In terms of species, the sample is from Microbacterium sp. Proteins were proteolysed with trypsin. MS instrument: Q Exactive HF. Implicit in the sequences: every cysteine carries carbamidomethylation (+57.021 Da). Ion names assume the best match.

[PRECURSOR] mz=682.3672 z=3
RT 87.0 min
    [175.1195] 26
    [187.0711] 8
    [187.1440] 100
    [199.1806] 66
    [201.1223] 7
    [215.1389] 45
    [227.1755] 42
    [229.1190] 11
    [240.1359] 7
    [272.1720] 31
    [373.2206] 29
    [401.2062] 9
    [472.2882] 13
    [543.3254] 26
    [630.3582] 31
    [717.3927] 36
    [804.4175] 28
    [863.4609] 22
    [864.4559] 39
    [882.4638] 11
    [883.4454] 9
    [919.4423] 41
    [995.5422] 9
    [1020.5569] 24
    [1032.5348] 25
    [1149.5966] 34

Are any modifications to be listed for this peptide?
No.

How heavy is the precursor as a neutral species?
A neutral mass of 2044.080 Da follows from (m/z − 1.00728) × 3.

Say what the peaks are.
| m/z | ion |
|---|---|
| 175.1195 | y1 |
| 187.1440 | internal TL-CO |
| 199.1806 | a2 |
| 201.1223 | internal VT |
| 215.1389 | internal TL |
| 227.1755 | b2 |
| 229.1190 | internal DL |
| 272.1720 | y2 |
| 373.2206 | y3 |
| 401.2062 | internal IATD |
| 472.2882 | y4 |
| 543.3254 | y5 |
| 630.3582 | y6 |
| 717.3927 | y7 |
| 804.4175 | y8 |
| 882.4638 | b9-H2O |
| 919.4423 | y9 |
| 995.5422 | b10-H2O |
| 1032.5348 | y10 |

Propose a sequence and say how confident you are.
LIATDLDGTLLDSSSAVTPR
Assignment confidence: 0.99

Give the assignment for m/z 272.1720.
At m/z 272.1720 the ion is y2, which denotes the last 2 residues (PR), charge 1+.